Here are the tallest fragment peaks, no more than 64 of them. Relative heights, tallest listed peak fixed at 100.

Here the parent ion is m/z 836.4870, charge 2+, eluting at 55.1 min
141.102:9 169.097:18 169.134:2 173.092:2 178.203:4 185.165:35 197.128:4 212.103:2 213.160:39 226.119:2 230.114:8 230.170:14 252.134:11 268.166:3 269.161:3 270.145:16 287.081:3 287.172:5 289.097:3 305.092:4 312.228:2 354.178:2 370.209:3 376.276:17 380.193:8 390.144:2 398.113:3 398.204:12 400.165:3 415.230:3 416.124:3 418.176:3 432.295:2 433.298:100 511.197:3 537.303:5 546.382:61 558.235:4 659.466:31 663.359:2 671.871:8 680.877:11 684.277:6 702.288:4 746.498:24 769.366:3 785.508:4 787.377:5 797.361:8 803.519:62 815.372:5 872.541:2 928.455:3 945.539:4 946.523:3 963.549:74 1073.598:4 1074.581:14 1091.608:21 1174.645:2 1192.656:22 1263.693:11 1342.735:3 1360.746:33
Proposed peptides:
* LVVPATQC(+57.02)GSLIGK(+229.16) 99%
Matched intensity: 90%
Source protein: Poly(rC)-binding protein 1 (Pcbp1, P60335)
Measured neutral mass: 1670.959 Da
Order not shown by the fragments: L1-V2
Annotation:
141.102 9 internal PA-CO
169.097 18 internal PA
169.134 2 internal VP-CO
173.092 2 internal AT
178.203 4 ?
185.165 35 a2
197.128 4 internal VP
212.103 2 internal TQ-H2O
213.160 39 b2
226.119 2 ?
230.114 8 internal TQ
230.170 14 cleaved tag
252.134 11 internal PAT-H2O
268.166 3 internal VPA
269.161 3 ?
270.145 16 internal PAT
287.081 3 internal C(+57.02)GS-H2O
287.172 5 ?
289.097 3 internal QC(+57.02)
305.092 4 internal C(+57.02)GS
312.228 2 b3
354.178 2 ?
370.209 3 ?
376.276 17 y1
380.193 8 ?
390.144 2 internal TQC(+57.02)
398.113 3 ?
398.204 12 internal PATQ
400.165 3 ?
415.230 3 ?
416.124 3 ?
418.176 3 internal C(+57.02)GSL
432.295 2 ?
433.298 100 y2
511.197 3 ?
537.303 5 y8-H2O++
546.382 61 y3
558.235 4 internal PATQC(+57.02)
659.466 31 y4
663.359 2 ?
671.871 8 y11-H2O++
680.877 11 y11++
684.277 6 ?
702.288 4 ?
746.498 24 y5
769.366 3 ?
785.508 4 y6-H2O
787.377 5 ?
797.361 8 ?
803.519 62 y6
815.372 5 ?
872.541 2 ?
928.455 3 ?
945.539 4 y7-H2O
946.523 3 y7-NH3
963.549 74 y7
1073.598 4 y8-H2O
1074.581 14 y8-NH3
1091.608 21 y8
1174.645 2 y9-H2O
1192.656 22 y9
1263.693 11 y10
1342.735 3 y11-H2O
1360.746 33 y11

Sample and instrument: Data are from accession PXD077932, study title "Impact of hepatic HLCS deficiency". The specimen is from Mus musculus. Experimental condition: run type: fraction series; material: liver; genotype: Hlcs floxed; time: 24 h fasted; tmt mix: eGFP-injected control and iCre-injected Hlcs liver knockout; fraction: 7. The peptides result from digestion with trypsin. These are HCD spectra acquired on Orbitrap Fusion Lumos.